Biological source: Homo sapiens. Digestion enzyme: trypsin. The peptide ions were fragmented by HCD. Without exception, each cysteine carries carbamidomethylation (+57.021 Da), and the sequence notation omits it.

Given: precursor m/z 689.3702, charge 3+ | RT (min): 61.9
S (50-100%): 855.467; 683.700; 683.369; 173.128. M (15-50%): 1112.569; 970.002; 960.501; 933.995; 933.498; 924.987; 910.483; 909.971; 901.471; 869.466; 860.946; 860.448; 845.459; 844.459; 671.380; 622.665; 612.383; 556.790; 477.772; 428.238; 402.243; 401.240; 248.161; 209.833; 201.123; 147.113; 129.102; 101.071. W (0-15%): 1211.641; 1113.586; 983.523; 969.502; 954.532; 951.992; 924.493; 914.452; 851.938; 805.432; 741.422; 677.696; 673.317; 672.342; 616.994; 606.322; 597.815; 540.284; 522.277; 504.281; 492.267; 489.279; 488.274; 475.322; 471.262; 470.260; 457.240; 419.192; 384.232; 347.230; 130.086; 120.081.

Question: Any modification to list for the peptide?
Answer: No, none.

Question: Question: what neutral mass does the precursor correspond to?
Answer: Take the m/z, subtract 1.00728, multiply what remains by 3, and you get 2065.089 Da.

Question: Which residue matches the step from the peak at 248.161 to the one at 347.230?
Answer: The step is 99.069; valine (V) has residue mass 99.068 and matches it.

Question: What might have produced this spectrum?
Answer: SLQQRLEQEVNEHKVTK
P(correct): 0.99
Lower-ranked matches: none close

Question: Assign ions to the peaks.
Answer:
m/z 683.700: prec-NH3^3
m/z 173.128: a2
m/z 683.369: prec-H2O^3
m/z 855.467: b7
m/z 933.995: y15^2 isotope
m/z 933.498: y15^2
m/z 129.102: y1-H2O
m/z 860.946: y14-NH3^2
m/z 201.123: b2
m/z 556.790: b9^2
m/z 860.448: b14^2
m/z 147.113: y1
m/z 1112.569: b9
m/z 248.161: y2
m/z 924.987: y15-NH3^2
m/z 869.466: y14^2
m/z 622.665: y15^3
m/z 909.971: b15^2
m/z 428.238: b7^2
m/z 960.501: b16^2
m/z 477.772: y8^2
m/z 612.383: y5
m/z 101.071: imm. Q
m/z 901.471: b15-NH3^2
m/z 130.086: y1-NH3
m/z 954.532: y8
m/z 951.992: b16-NH3^2
m/z 347.230: y3
m/z 475.322: y4
m/z 457.240: b4
m/z 983.523: b8
m/z 741.422: y6
m/z 492.267: b8^2
m/z 606.322: b10^2
m/z 1211.641: b10
m/z 597.815: b10-NH3^2
m/z 924.493: y15-H2O^2
m/z 805.432: y13^2